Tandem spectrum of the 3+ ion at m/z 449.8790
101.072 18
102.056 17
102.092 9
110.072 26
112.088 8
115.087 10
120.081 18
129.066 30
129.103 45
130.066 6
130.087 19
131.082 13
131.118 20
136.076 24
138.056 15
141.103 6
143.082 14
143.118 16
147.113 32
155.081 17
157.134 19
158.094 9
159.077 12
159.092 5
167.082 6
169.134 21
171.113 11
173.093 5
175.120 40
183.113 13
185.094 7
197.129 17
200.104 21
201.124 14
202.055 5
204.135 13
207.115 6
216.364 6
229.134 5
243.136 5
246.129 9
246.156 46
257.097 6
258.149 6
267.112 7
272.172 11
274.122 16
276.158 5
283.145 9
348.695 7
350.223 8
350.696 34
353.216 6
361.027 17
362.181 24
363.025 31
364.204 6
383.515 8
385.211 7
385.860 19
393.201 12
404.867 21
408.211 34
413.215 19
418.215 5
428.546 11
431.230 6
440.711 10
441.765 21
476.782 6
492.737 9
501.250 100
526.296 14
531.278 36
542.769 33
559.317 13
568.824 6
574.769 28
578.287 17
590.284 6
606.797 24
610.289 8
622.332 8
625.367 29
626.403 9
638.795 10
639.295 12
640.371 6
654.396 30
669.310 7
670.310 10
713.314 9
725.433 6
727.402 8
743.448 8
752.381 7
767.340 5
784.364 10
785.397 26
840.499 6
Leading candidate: AGAM[Oxidation]WDSNARPR [0.99]
Modifications: oxidation on M4 | Theoretical neutral mass: 1346.6150 Da | Error: +0.2 ppm | Share of listed intensity explained: 31% | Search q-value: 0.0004 | Protein match: N/a (Esi_0078_0085, D8LT11) | Protein positions: 953-964 | Observed mass: 1346.615 Da | Residues the ladder does not order: S7-R10
Labelled peaks:
175.120 y1
272.172 y2
350.696 y6++
408.211 y7++
501.250 y8++
574.769 y9++
383.515 y9+++
610.289 y10++
638.795 y11++
129.066 b2
200.104 b3
158.094 y1-NH3
492.737 y8-NH3++
542.769 y9-CH4SO++
578.287 y10-CH4SO++
606.797 y11-CH4SO++
101.072 a2
428.546 parent-CH4SO+++
112.088 immonium R-NH3
159.092 immonium W
639.295 y11++ 13C
Likely co-fragmented peptide: LC[Carbamidomethyl]VLHEK, charge 2, m/z 449.74; its peaks: y1 147.113, b2 274.122, y2 276.158, y3 413.215, y4 526.296, y5 625.367, b6 752.381, y6 785.397

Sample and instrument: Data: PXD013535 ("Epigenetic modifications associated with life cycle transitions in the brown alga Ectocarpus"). organism=Ectocarpus siliculosus. Conditions of this sample: strain: Ec32; material: histones from isolated nuclei; extract: acid-extracted histones, SDS-PAGE gel band, protease digest. Proteins were cut into peptides with trypsin. Fragmentation: HCD; instrument: Q Exactive HF-X.